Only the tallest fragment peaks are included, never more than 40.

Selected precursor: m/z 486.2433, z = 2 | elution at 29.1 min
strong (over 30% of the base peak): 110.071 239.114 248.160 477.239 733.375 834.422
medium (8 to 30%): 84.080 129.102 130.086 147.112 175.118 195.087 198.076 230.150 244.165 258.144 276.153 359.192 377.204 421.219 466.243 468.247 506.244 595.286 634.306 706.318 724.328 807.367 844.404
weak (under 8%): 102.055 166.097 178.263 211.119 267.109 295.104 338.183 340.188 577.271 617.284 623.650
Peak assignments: y_1 (147.112), y_2 (248.160), y_3 (377.204), y_4 (506.244), y_5 (634.306), y_6 (733.375), y_7 (834.422), b_2 (239.114), b_3 (338.183), b_4 (466.243), b_5 (595.286), b_6 (724.328), y_1-H2O (129.102), y_1-NH3 (130.086), y_2-H2O (230.150), y_3-H2O (359.192), y_5-NH3 (617.284), b_5-H2O (577.271), b_6-H2O (706.318), b_7-H2O (807.367), a_2 (211.119), parent-H2O++ (477.239), imm(K-NH3) (84.080), imm(E) (102.055), imm(H) (110.071)
What it could be: {"HTVQEETK": "high, 99%"}
Elemental formula: C40H66N12O16
Calculated mass: 970.4720 Da
Mass error: +0.1 ppm
Share of listed intensity explained: 78%
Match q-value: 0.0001
Measured neutral mass: 970.472 Da

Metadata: Experimental condition: organism: Saccharomyces cerevisiae. Proteolysis: trypsin. Fragmentation was done with HCD.